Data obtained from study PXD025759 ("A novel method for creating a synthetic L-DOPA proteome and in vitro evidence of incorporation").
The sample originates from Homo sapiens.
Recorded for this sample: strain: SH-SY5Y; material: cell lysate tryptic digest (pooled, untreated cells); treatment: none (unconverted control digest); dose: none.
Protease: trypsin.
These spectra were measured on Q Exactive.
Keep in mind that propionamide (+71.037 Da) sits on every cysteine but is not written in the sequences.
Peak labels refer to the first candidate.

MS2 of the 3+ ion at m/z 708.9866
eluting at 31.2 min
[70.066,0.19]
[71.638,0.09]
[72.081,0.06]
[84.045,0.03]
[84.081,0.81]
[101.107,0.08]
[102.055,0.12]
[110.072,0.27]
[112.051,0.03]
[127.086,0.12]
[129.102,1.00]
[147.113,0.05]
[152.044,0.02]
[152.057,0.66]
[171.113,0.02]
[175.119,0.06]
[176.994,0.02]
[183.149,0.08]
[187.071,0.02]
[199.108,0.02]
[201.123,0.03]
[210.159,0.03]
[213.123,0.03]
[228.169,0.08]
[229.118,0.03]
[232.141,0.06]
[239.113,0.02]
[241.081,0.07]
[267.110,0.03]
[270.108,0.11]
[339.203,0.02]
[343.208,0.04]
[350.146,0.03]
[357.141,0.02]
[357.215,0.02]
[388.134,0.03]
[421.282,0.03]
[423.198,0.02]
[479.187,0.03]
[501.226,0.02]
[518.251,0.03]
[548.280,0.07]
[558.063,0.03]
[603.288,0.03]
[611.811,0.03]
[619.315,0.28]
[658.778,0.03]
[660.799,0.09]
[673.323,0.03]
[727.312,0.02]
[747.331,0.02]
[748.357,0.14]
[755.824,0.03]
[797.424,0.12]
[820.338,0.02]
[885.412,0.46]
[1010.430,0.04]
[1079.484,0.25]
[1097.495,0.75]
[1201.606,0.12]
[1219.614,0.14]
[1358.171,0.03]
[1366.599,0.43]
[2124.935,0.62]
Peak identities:
175.12,y_1 +R
232.14,y_2 +G
548.28,y_5 +STQ
619.32,y_6 +A
748.36,y_7 +E
885.41,y_8 +H
1097.50,y_10 +PD
1366.60,y_13 +PGD
727.31,y_14²⁺ +S
755.82,y_15²⁺ +G
820.34,y_16²⁺ +E
228.17,b_2 +KV
357.22,b_3 +E
1079.48,y_10-H2O
747.33,y_15-NH3²⁺
210.16,b_2-H2O
339.20,b_3-H2O
1010.43,b_10-H2O
101.11,a_1
2124.94,p
187.07,internal EG
201.12,internal VE-CO
229.12,internal VE
239.11,internal HE-CO
267.11,internal HE
270.11,internal PGD
350.15,internal PDH
357.14,internal SPGD
388.13,internal EEE
479.19,internal PDHE
70.07,imm P
72.08,imm V
84.05,imm E-H2O
84.08,imm K-NH3
102.06,imm E
110.07,imm H
Candidates:
* KVEEEGSPGDPDHEASTQGR, probability 99%
PTMs: none
Monoisotopic mass: 2123.9356 Da
Precursor mass error: +1.1 ppm
Explained intensity: 64%
Bonds covered: 13 of 19
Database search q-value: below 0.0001
Protein match: Opioid growth factor receptor (OGFR, Q9NZT2)
Location: 309-328
Measured neutral mass: 2123.938 Da